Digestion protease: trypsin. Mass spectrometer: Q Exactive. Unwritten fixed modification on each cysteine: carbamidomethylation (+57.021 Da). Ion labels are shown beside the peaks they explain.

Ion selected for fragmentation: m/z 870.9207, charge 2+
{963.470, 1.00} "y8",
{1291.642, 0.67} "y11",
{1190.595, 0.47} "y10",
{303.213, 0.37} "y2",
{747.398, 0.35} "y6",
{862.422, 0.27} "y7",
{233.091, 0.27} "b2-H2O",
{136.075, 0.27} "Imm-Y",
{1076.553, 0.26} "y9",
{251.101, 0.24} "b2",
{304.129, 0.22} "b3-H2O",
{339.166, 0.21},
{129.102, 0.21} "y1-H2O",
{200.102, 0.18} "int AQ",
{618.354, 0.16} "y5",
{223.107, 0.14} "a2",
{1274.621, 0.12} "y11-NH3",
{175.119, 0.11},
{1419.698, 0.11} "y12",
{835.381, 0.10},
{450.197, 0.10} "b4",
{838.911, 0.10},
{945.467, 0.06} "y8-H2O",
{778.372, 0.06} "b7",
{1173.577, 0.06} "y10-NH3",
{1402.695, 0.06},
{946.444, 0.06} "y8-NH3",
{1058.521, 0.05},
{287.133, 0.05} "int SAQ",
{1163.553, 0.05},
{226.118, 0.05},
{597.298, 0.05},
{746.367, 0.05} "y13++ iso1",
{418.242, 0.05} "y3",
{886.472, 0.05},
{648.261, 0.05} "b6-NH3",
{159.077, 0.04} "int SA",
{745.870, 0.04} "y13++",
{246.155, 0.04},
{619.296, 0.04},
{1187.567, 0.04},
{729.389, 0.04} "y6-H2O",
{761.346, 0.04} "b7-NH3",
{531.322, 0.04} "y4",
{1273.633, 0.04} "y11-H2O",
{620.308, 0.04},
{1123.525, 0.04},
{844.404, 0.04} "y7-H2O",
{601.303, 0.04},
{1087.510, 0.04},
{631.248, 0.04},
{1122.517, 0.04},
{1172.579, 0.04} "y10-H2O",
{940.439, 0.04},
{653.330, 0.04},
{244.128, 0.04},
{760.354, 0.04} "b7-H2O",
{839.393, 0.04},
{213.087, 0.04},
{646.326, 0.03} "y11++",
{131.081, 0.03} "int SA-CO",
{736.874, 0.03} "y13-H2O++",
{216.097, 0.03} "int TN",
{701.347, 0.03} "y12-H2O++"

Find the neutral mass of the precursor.
The value is 1739.827 Da, the product of (m/z − 1.00728) and 2.

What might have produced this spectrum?
YSAQTNITDESLDRK (0.99)

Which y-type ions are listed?
y2, y3, y4, y5, y6, y7, y8, y9, y10, y11, y12 and y13.